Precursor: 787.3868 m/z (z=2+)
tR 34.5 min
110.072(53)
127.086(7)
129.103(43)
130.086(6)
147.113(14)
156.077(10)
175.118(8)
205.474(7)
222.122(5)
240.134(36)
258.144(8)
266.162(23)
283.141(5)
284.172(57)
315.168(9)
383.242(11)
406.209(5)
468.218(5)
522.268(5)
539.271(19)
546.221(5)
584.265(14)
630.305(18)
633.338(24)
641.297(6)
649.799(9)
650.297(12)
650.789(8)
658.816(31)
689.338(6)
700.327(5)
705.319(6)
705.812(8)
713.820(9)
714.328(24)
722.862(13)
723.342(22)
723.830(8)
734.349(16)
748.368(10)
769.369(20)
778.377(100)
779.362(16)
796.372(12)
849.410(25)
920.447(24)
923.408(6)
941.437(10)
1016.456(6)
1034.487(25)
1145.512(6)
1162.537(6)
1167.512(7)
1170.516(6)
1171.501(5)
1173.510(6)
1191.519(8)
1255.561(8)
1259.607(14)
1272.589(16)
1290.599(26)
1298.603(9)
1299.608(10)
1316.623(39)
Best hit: EKGPQNATDSYVHK (very strong, 99%)
Elemental formula: C67H104N20O24; Error: +3.7 ppm; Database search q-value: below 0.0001; Measured neutral mass: 1572.759 Da; Order not shown by the fragments: S10-Y11
Fragment annotation: immonium H (110.072), y1-H2O (129.103), y1-NH3 (130.086), y1 (147.113), b2-H2O (240.134), b2 (258.144), y2-H2O (266.162), int GPQ (283.141), y2 (284.172), b3 (315.168), y3 (383.242), b5-H2O (522.268), y11++ (630.305), y5 (633.338), y12-H2O++ (649.799), y12-NH3++ (650.297), y12++ (658.816), b13-H2O++ (705.319), b13-NH3++ (705.812), b13++ (714.328), y13++ (722.862), y6 (748.368), precursor-H2O++ (778.377), y7 (849.410), y8 (920.447), b9-H2O (923.408), b9 (941.437), y9 (1034.487), y10-NH3 (1145.512), y10 (1162.537), b11-H2O (1173.510), b11 (1191.519), y11 (1259.607), b12-H2O (1272.589), b12 (1290.599), y12-H2O (1298.603), y12-NH3 (1299.608), y12 (1316.623)

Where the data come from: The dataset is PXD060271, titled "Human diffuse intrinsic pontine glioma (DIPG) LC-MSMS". The sample was prepared from Homo sapiens. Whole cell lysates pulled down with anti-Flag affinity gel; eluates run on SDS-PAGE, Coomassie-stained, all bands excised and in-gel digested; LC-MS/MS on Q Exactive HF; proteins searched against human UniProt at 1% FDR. Sample conditions: material: cells; extract: anti-Flag immunoprecipitation. Proteolytic enzyme: trypsin. Recorded with HCD fragmentation (instrument: Q Exactive HF).